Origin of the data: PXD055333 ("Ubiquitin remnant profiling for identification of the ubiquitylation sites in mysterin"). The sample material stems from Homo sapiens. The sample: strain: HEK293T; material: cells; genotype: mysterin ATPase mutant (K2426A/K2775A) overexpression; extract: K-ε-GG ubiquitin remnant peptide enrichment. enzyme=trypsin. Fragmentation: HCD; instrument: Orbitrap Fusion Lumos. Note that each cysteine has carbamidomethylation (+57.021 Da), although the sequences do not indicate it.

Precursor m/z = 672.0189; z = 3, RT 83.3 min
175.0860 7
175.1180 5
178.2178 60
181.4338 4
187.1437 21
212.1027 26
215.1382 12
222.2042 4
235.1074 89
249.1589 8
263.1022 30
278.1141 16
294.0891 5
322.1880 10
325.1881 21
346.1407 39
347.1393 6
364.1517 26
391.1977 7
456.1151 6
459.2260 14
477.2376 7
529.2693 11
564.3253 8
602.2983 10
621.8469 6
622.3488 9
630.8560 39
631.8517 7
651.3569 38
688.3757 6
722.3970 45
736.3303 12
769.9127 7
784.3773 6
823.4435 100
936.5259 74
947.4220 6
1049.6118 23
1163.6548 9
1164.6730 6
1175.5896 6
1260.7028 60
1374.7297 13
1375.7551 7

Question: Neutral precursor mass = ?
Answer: 2013.035 Da, found by subtracting 1.00728 from the m/z and multiplying the difference by 3.

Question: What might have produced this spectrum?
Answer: DFTIYNPNLLTASK[GG]FR
Certainty: 99%
Could also be: none in contention

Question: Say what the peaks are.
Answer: [(175.12, "y1"), (322.19, "y2"), (564.33, "y3"), (651.36, "y4"), (722.40, "y5"), (823.44, "y6"), (936.53, "y7"), (1049.61, "y8"), (1163.65, "y9"), (1260.70, "y10"), (630.86, "y10^2"), (263.10, "b2"), (364.15, "b3"), (477.24, "b4"), (621.85, "y10-18^2"), (622.35, "y10-17^2"), (346.14, "b3-18"), (459.23, "b4-18"), (736.33, "b6-18"), (947.42, "b8-18"), (235.11, "a2"), (187.14, "internal-TI-28"), (212.10, "internal-NP"), (215.14, "internal-TI"), (278.11, "internal-YN"), (325.19, "internal-PNL"), (391.20, "internal-IYN")]

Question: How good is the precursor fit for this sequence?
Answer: By calculation the m/z is 672.0179, which means an error of +1.4 ppm.

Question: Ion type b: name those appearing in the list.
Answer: b2, b3 and b4.

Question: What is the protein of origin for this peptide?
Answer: Vang-like protein 1 (VANGL1, Q8TAA9), residues 286 to 301.

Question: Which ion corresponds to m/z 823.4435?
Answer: m/z 823.4435 is y6: the last 6 residues (TASKFR), charge 1+.